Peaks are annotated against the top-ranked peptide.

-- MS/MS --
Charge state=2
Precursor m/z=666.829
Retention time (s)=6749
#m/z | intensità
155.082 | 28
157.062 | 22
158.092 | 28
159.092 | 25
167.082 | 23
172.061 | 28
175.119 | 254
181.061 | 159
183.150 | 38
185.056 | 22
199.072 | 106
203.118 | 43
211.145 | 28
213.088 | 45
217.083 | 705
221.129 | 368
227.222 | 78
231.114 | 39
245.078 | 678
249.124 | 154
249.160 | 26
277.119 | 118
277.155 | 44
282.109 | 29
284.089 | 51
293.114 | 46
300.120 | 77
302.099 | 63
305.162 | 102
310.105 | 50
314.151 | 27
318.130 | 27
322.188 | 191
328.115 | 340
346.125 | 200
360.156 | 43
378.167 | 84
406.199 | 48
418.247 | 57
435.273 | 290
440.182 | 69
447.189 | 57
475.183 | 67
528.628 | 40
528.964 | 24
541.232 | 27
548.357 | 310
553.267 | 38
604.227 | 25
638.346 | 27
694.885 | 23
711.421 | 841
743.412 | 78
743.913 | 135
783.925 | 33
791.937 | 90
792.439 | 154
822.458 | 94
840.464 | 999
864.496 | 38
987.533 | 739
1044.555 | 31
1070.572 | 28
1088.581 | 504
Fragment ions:
y1 +R: 175.12
y2 +F: 322.19
y3 +I: 435.27
y4 +I: 548.36
y5 +Y: 711.42
y6 +E: 840.46
y7 +F: 987.53
y8 +T: 1088.58
b2 +DE: 245.08
b3 +T: 346.13
y1-NH3: 158.09
y2-NH3: 305.16
y3-NH3: 418.25
y6-H2O: 822.46
y8-H2O: 1070.57
b3-H2O: 328.12
b4-H2O: 475.18
b5-H2O: 604.23
a2: 217.08
a3: 318.13
internal-TF-CO: 221.13
internal-TF-H2O: 231.11
internal-TF: 249.12
internal-YI-CO: 249.16
internal-FE: 277.12
internal-YI: 277.16
internal-EY: 293.11
internal-ETF-H2O: 360.16
internal-ETF: 378.17
internal-EYI: 406.20
internal-FEY: 440.18
internal-TFEY: 541.23
internal-FEYI: 553.27
Best match: DETFEYIIFR, probability 99%
Elemental formula: C63H89N13O19
Taxon: Danio rerio
Neutral mass: 1331.643 Da
Order not shown by the fragments: D1-E2

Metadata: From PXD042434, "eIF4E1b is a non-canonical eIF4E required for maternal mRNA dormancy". The biological material was derived from Danio rerio. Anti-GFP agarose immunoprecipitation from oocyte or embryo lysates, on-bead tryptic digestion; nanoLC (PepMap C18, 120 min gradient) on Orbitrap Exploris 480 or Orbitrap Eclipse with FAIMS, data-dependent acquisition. Peptides were produced with trypsin as the protease. Fragmentation by HCD.